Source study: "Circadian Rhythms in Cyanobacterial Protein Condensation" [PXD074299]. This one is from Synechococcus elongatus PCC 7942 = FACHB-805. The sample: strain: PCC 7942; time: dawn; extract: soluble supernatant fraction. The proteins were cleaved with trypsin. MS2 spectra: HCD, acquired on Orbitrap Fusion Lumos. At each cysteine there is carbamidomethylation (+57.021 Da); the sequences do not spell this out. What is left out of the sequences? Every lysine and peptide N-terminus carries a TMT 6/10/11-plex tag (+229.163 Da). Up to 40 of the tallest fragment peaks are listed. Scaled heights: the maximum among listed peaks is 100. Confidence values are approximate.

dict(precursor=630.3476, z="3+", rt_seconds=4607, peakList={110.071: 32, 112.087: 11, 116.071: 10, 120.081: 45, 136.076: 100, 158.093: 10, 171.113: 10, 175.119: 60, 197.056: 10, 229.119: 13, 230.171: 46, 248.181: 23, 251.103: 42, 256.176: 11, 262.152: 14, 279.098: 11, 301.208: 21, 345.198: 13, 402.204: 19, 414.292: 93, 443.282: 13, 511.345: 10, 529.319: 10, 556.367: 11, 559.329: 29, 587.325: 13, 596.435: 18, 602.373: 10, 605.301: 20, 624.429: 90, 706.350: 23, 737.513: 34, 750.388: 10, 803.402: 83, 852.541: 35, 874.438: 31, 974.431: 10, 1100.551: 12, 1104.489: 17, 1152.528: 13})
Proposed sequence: ALPLLN(+0.98)YAPTTQNSR
Estimated confidence: 99%
Mods: deamidation on N6; Formula: C81[13C]4H138N21[15N]O26; Theoretical neutral mass: 1888.0257 Da; Precursor mass error: -2.5 ppm; Bonds covered: 12 of 14; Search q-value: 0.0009; Species: Synechococcus elongatus
Identified fragments:
Imm-Y 136.08
b2 414.29
b4 624.43
y7 803.40
y1 175.12
tag ion 230.17
internal N(+0.98)Y-CO 251.10
b6 852.54
b5 737.51
y8 874.44
y6 706.35
b1 301.21
y5 605.30
y7^2 402.20
a4 596.44
y2 262.15
internal LN(+0.98) 229.12
y10 1152.53
Imm-R-NH3 112.09
internal N(+0.98)Y 279.10
b3 511.35
y1-NH3 158.09